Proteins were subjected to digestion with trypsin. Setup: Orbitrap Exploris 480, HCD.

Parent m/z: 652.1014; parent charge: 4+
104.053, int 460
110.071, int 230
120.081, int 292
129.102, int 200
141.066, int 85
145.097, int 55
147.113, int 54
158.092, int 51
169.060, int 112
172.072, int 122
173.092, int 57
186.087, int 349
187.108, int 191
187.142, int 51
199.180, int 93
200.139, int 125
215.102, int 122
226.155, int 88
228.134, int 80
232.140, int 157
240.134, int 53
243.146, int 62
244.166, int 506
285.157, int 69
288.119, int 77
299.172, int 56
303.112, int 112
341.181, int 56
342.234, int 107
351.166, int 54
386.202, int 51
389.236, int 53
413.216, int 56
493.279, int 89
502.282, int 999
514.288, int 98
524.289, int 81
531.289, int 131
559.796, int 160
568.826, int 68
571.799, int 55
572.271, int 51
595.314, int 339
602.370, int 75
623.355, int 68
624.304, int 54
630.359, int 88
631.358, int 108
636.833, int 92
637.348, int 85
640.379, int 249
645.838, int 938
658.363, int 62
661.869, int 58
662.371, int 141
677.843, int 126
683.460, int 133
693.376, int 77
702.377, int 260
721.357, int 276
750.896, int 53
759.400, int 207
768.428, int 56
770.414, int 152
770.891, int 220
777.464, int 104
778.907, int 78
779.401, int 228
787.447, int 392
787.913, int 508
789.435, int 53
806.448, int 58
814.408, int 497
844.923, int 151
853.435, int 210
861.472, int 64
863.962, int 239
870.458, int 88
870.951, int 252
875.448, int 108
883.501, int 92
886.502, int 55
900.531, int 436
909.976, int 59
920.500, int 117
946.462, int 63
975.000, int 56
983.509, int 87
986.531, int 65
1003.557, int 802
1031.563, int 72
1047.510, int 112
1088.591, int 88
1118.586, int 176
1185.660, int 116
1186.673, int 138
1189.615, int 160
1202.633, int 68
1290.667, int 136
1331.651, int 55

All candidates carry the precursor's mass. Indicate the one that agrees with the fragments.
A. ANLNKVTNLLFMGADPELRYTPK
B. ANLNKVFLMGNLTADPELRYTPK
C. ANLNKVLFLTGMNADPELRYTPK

B.

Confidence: 0.99
Fragment annotation: 147.113: y1, 244.166: y2, 777.464: y6, 389.236: y6^2+, 1003.557: y8, 502.282: y8^2+, 1118.586: y9, 559.796: y9^2+, 1189.615: y10, 595.314: y10^2+, 1290.667: y11, 645.838: y11^2+, 702.377: y12^2+, 759.400: y13^2+, 787.913: y14^2+, 853.435: y15^2+, 909.976: y16^2+, 983.509: y17^2+, 186.087: b2, 299.172: b3, 413.216: b4, 640.379: b6, 787.447: b7, 900.531: b8, 1031.563: b9, 1088.591: b10, 1202.633: b11, 658.363: b12^2+, 129.102: y1-H2O, 226.155: y2-H2O, 986.531: y8-NH3, 493.279: y8-H2O^2+, 636.833: y11-H2O^2+, 693.376: y12-H2O^2+, 750.896: y13-NH3^2+, 778.907: y14-H2O^2+, 779.401: y14-NH3^2+, 844.923: y15-NH3^2+, 975.000: y17-NH3^2+, 169.060: b2-NH3, 623.355: b6-NH3, 770.414: b7-NH3, 883.501: b8-NH3, 158.092: a2, 145.097: TA-CO internal, 172.072: GN internal, 173.092: TA internal, 200.139: NL-CO internal, 228.134: NL internal, 243.146: NK internal, 285.157: GNL internal, 288.119: TAD internal, 303.112: MGN internal, 386.202: GNLT internal, 104.053: immonium M, 120.081: immonium F